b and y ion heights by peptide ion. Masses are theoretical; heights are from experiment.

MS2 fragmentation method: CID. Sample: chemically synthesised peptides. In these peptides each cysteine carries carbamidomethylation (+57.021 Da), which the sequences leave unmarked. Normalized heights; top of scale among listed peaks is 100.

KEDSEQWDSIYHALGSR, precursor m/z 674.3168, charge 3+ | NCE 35
216.632	1	y4 2+
252.150	1	y5 2+
258.145	3	b2
262.151	2	y2
295.127	1	b5 2+
319.172	16	y3
320.680	23	y6 2+
359.156	1	b6 2+
373.172	9	b3
432.257	37	y4
452.196	1	b7 2+
458.754	3	y8 2+
460.204	4	b4
502.270	50	y9 2+
503.294	100	y5
509.709	3	b8 2+
553.225	10	b9 2+
559.783	13	y10 2+
589.246	12	b5
609.767	5	b10 2+
640.353	78	y6
652.823	29	y11 2+
716.852	8	y12 2+
717.305	19	b6
759.828	23	b12 2+
781.373	15	y13 2+
803.416	72	y7
851.889	11	b14 2+
880.400	5	b15 2+
903.384	7	b7
916.500	9	y8
923.916	5	b16 2+
1003.532	16	y9
1018.411	31	b8
1105.443	15	b9
1118.559	11	y10
1218.527	18	b10
1304.638	4	y11
1381.591	14	b11
1432.697	1	y12
1589.687	1	b13
1648.771	1	y14
1702.771	1	b14

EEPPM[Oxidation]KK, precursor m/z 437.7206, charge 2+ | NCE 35
147.113	1	y1
259.092	22	b2
260.152	1	y4 2+
275.208	1	y2
308.678	100	y5 2+
356.145	1	b3
364.668	2	b6 2+
373.199	11	y6 2+
422.243	1	y3
453.198	1	b4
519.296	5	y4
600.233	1	b5
616.349	73	y5
728.328	4	b6
745.391	1	y6

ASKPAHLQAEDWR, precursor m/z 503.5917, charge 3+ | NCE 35
159.076	1	b2
175.119	1	y1
181.103	1	y2 2+
192.616	1	b4 2+
228.134	1	b5 2+
238.616	1	y3 2+
287.171	1	b3
296.664	2	b6 2+
303.138	1	y4 2+
338.656	1	y5 2+
353.206	2	b7 2+
361.198	56	y2
384.224	1	b4
402.685	1	y6 2+
417.235	3	b8 2+
452.754	2	b9 2+
455.261	1	b5
459.227	2	y7 2+
476.225	1	y3
517.275	2	b10 2+
527.757	1	y8 2+
563.275	1	y9 2+
574.788	100	b11 2+
592.320	5	b6
605.268	2	y4
611.802	27	y10 2+
667.828	1	b12 2+
676.305	13	y5
705.404	1	b7
719.365	2	y12 2+
804.363	3	y6
833.463	1	b8
904.500	1	b9
917.448	1	y7
1033.542	1	b10
1054.506	1	y8
1125.544	1	y9
1148.569	1	b11
1222.596	1	y10

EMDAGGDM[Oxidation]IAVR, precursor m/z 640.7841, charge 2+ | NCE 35
175.119	1	y1
261.090	3	b2
274.187	17	y2
345.224	35	y3
360.689	1	y6 2+
376.117	4	b3
389.200	1	y7 2+
417.711	5	y8 2+
447.154	5	b4
453.229	14	y9 2+
458.309	15	y4
504.176	5	b5
510.743	16	y10 2+
561.197	3	b6
576.263	3	y11 2+
605.344	13	y5
676.224	3	b7
720.371	16	y6
777.392	45	y7
823.260	2	b8
834.414	100	y8
905.451	20	y9
936.344	6	b9
1007.381	5	b10
1020.478	26	y10
1106.449	10	b11
1151.518	1	y11

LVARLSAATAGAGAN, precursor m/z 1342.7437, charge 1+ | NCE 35
440.298	11	b4
460.215	1	y6
553.382	11	b5
561.263	1	y7
632.300	1	y8
640.414	8	b6
703.337	1	y9
711.451	4	b7
782.488	11	b8
883.536	10	b9
903.453	2	y11
954.573	24	b10
1011.595	15	b11
1059.554	9	y12
1082.632	20	b12
1130.591	12	y13
1139.653	20	b13
1210.690	100	b14
1229.660	9	y14

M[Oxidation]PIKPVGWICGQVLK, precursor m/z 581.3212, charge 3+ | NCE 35
180.136	1	y3 2+
244.166	3	y4 2+
245.095	4	b2
260.197	4	y2
292.167	1	b5 2+
352.692	16	y6 2+
358.180	4	b3
359.265	4	y3
370.212	1	b7 2+
409.234	25	y7 2+
463.252	35	b8 2+
486.274	4	b4
487.324	6	y4
502.273	6	y8 2+
519.794	43	b9 2+
530.784	4	y9 2+
544.345	34	y5
580.318	1	y10 2+
599.809	10	b10 2+
628.845	7	y11 2+
682.396	6	b6
692.892	10	y12 2+
704.376	100	y6
739.417	5	b7
741.883	8	b13 2+
749.434	18	y13 2+
797.961	12	y14 2+
798.425	29	b14 2+
817.460	31	y7
925.496	19	b8
1003.539	1	y8
1038.580	6	b9
1060.561	1	y9
1255.633	1	b11
1256.682	1	y11
1384.777	1	y12

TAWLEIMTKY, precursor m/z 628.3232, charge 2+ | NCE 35
182.081	13	y1
310.176	7	y2
328.178	1	y5 2+
359.171	9	b3
411.224	10	y3
472.255	8	b4
537.786	54	b9 2+
542.264	30	y4
542.281	30	y8 2+
577.799	1	y9 2+
601.298	19	b5
655.348	4	y5
714.382	64	b6
784.391	12	y6
845.423	20	b7
897.475	9	y7
946.470	37	b8
1074.565	100	b9
1083.554	11	y8

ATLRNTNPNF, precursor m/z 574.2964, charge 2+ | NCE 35
166.086	1	y1
173.092	1	b2
280.129	1	y2
286.176	1	b3
329.188	1	b6 2+
377.182	72	y3
386.209	1	b7 2+
434.735	4	b8 2+
442.277	2	b4
488.254	1	y8 2+
491.757	27	b9 2+
556.320	7	b5
592.273	1	y5
657.368	7	b6
706.315	1	y6
771.411	100	b7
862.417	1	y7
868.464	1	b8
975.501	1	y8
982.506	1	b9

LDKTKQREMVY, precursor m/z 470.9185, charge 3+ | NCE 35
182.081	14	y1
229.118	2	b2
281.150	1	y2
293.682	1	b5 2+
349.171	1	y5 2+
357.213	1	b3
412.190	1	y3
413.200	1	y6 2+
435.761	4	b7 2+
477.247	1	y7 2+
500.283	1	b8 2+
527.771	3	y8 2+
541.233	1	y4
565.803	9	b9 2+
586.356	1	b5
591.819	12	y9 2+
615.337	100	b10 2+
649.332	15	y10 2+
697.334	1	y5
825.392	1	y6
953.487	1	y7
999.558	1	b8
1054.535	1	y8

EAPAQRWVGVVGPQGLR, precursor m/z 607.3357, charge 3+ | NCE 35
173.116	1	y3 2+
175.119	1	y1
201.087	2	b2
237.145	1	y4 2+
285.672	11	y5 2+
288.203	1	y2
298.140	1	b3
314.182	8	y6 2+
327.172	1	b6 2+
345.224	6	y3
363.716	19	y7 2+
413.251	3	y8 2+
420.212	2	b7 2+
441.761	10	y9 2+
469.746	25	b8 2+
473.283	4	y4
491.296	1	y10 2+
497.235	5	b5
498.257	6	b9 2+
547.791	36	b10 2+
570.336	66	y5
584.335	5	y11 2+
597.325	53	b11 2+
625.836	26	b12 2+
627.357	100	y6
653.337	3	b6
662.386	7	y12 2+
674.362	1	b13 2+
726.415	47	y13 2+
726.426	47	y7
738.391	3	b14 2+
761.934	4	y14 2+
766.902	2	b15 2+
810.460	40	y15 2+
823.444	4	b16 2+
825.494	9	y8
839.416	2	b7
845.979	2	y16 2+
882.516	37	y9
938.484	4	b8
981.584	2	y10
995.506	1	b9
1094.574	4	b10
1167.663	1	y11
1193.643	1	b11
1250.664	1	b12
1323.764	1	y12

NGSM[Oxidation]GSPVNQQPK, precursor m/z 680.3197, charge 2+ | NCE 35
244.166	11	y2
259.104	1	b3
372.224	6	y3
405.727	1	y7 2+
406.139	5	b4
449.243	1	y8 2+
463.161	2	b5
477.754	1	y9 2+
500.283	5	y4
550.193	12	b6
551.271	18	y10 2+
594.788	17	y11 2+
614.326	32	y5
623.298	12	y12 2+
647.245	2	b7
713.394	2	y6
746.314	8	b8
810.447	100	y7
860.357	3	b9
897.479	13	y8
954.500	37	y9
988.415	5	b10
1101.536	9	y10
1116.474	12	b11
1188.568	1	y11
1213.527	1	b12

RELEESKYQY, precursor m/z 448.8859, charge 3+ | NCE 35
182.081	31	y1
200.121	1	b3 2+
264.642	8	b4 2+
286.151	2	b2
301.153	1	y4 2+
310.140	1	y2
329.164	10	b5 2+
344.669	8	y5 2+
372.680	3	b6 2+
399.235	13	b3
409.190	4	y6 2+
473.203	3	y3
518.259	4	b8 2+
528.278	17	b4
530.253	1	y8 2+
582.288	100	b9 2+
601.298	4	y4
657.320	5	b5
688.330	9	y5
744.352	1	b6
817.373	4	y6
872.447	1	b7
1035.510	1	b8

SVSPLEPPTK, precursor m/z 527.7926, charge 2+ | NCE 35
187.108	7	b2
248.160	1	y2
274.140	9	b3
286.158	1	y5 2+
342.700	1	y6 2+
345.213	1	y3
371.193	1	b4
391.226	33	y7 2+
434.742	100	y8 2+
442.266	16	y4
484.277	1	b5
571.309	2	y5
613.319	12	b6
684.393	1	y6
710.372	1	b7
781.445	23	y7
807.425	1	b8
868.477	25	y8
908.472	2	b9